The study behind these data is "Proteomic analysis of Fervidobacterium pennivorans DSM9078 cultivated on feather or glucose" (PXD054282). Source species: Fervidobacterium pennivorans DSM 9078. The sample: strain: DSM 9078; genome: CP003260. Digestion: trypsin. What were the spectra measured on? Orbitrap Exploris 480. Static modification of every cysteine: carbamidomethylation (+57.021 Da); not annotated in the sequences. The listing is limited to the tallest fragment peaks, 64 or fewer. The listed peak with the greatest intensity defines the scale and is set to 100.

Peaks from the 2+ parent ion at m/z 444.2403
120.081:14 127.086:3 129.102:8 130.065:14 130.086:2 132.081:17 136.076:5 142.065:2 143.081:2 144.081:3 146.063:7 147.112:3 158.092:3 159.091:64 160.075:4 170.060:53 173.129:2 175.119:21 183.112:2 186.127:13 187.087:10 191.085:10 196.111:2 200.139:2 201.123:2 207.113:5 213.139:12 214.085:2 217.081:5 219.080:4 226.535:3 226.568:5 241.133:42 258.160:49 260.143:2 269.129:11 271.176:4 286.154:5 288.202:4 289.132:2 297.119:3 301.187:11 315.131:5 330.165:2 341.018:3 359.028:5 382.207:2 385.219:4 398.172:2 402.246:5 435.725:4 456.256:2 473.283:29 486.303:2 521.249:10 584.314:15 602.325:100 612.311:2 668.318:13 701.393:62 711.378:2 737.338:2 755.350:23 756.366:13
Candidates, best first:
1. WVEANIR	high, 99%
Calculated monoisotopic mass: 886.4661 Da | Precursor mass error: -0.1 ppm | Cleavages seen: 6 of 6 | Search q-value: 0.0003 | Residues the ladder does not order: none
Peak assignments:
* 602.325 = y(5)
* 159.091 = Imm-W
* 701.393 = y(6)
* 258.160 = a(2)
* 473.283 = y(4)
* 175.119 = y(1)
* 584.314 = y(5)-H2O
* 286.154 = b(2)
* 402.246 = y(3)
* 315.131 = internal-EAN
* 271.176 = y(2)-NH3
* 385.219 = y(3)-NH3
* 435.725 = p-NH3++
* 288.202 = y(2)
* 158.092 = y(1)-NH3
* 297.119 = internal-EAN-H2O
* 456.256 = y(4)-NH3